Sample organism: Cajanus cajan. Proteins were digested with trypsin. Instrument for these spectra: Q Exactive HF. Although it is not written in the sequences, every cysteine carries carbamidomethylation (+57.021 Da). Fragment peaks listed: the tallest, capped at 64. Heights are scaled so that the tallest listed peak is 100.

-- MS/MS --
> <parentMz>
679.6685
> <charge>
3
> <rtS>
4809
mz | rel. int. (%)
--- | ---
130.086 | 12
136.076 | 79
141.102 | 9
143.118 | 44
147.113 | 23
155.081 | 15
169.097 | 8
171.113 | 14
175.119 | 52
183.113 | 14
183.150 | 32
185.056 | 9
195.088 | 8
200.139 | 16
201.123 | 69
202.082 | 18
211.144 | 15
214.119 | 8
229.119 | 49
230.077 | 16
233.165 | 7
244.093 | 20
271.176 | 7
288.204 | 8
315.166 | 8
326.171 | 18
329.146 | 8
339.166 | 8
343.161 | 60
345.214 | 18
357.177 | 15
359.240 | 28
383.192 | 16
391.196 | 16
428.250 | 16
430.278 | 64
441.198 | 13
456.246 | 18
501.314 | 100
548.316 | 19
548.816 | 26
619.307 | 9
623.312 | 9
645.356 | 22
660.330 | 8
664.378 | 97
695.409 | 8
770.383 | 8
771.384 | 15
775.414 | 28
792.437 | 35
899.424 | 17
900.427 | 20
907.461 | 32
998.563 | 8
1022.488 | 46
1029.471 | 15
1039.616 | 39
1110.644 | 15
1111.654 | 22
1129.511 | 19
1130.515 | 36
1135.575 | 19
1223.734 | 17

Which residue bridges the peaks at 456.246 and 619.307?
The observed gap, 163.061, agrees with the residue mass of tyrosine (Y), 163.063.

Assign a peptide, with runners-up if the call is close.
VENLYEGPLDDQYAAAIR
Match confidence: 0.99

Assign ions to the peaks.
136.076: Y immonium
155.081: internal GP
175.119: y1
183.150: internal PL-CO
201.123: a2
211.144: internal PL
214.119: internal AAA
229.119: b2
244.093: internal EN
271.176: y2-NH3
288.204: y2
315.166: a3
326.171: internal PLD
339.166: internal ENL-H2O
343.161: b3
357.177: internal ENL
359.240: y3
383.192: internal GPLD
391.196: internal NLY
428.250: a4
430.278: y4
441.198: internal PLDD
456.246: b4
501.314: y5
619.307: b5
664.378: y6
775.414: y7-NH3
792.437: y7
907.461: y8
1022.488: y9
1135.575: y10
Likely also present: AVDNVNSIIAPALIGKDPTK (3+), giving y1 147.113, b2 171.113, y3 345.214, y6 645.356, y10 1039.616, y12 1223.734